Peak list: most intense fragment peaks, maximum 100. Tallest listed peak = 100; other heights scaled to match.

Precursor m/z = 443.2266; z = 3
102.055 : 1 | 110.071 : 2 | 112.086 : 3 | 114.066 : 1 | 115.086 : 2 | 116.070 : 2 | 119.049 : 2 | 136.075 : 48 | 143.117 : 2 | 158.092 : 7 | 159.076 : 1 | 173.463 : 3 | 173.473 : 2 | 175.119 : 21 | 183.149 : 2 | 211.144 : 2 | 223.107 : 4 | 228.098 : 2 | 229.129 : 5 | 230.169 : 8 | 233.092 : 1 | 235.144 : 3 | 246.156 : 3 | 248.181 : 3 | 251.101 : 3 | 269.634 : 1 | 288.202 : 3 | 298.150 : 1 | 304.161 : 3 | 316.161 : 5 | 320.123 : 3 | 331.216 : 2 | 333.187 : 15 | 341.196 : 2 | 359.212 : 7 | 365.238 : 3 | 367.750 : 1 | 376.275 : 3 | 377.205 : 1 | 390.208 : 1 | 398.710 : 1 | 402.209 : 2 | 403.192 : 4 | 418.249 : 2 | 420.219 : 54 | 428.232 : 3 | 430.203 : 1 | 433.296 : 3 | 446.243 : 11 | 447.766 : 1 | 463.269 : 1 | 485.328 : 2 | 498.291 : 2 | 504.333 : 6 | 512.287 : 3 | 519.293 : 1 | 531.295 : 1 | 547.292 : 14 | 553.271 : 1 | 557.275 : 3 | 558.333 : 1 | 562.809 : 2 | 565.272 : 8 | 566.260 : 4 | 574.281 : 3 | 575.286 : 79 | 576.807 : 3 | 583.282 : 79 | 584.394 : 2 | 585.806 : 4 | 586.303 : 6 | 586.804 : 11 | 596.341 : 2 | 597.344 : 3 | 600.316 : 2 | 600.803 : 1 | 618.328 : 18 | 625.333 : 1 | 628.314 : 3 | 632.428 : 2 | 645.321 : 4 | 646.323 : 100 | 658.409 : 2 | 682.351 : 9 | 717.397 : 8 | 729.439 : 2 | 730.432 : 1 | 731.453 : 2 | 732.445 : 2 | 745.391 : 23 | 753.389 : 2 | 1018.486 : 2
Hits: {"[+229.1629]-ESEAVYSSAR": 0.99}
Modifications: a TMT 6/10/11-plex tag on the N-terminus
Elemental formula: C53[13C]4H91N14[15N]O21
Theoretical neutral mass: 1326.6618 Da
Backbone bonds with an ion: 9 of 9
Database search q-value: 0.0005
Annotated peaks: y(1) = 175.119 | y(2) = 246.156 | y(3) = 333.187 | y(4) = 420.219 | y(5) = 583.282 | y(6) = 682.351 | y(7) = 753.389 | b(1) = 359.212 | b(2) = 446.243 | b(3) = 575.286 | b(4) = 646.323 | b(5) = 745.391 | y(1)-NH3 = 158.092 | y(2)-NH3 = 229.129 | y(3)-NH3 = 316.161 | y(4)-H2O = 402.209 | y(4)-NH3 = 403.192 | y(5)-H2O = 565.272 | y(5)-NH3 = 566.260 | b(2)-H2O = 428.232 | b(3)-H2O = 557.275 | b(4)-H2O = 628.314 | a(1) = 331.216 | a(2) = 418.249 | a(3) = 547.292 | a(4) = 618.328 | a(5) = 717.397 | internal-SA = 159.076 | internal-YS-CO = 223.107 | internal-YS-H2O = 233.092 | internal-YS = 251.101 | imm. E = 102.055 | imm. R-NH3 = 112.086 | imm. Y = 136.075 | intact tag = 230.169

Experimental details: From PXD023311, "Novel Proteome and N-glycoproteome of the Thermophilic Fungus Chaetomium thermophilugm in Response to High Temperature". The biological material was derived from Thermochaetoides thermophila. Experimental condition: strain: CGMCC 3.17990; material: mycelium; medium: CCM medium; time: 3 days growth; temperature: 30, 50 and 55 °C mixed in one TMT set; fraction: 2. The protein sample was treated with trypsin for digestion. Instrument: Q Exactive Plus; fragmentation: HCD.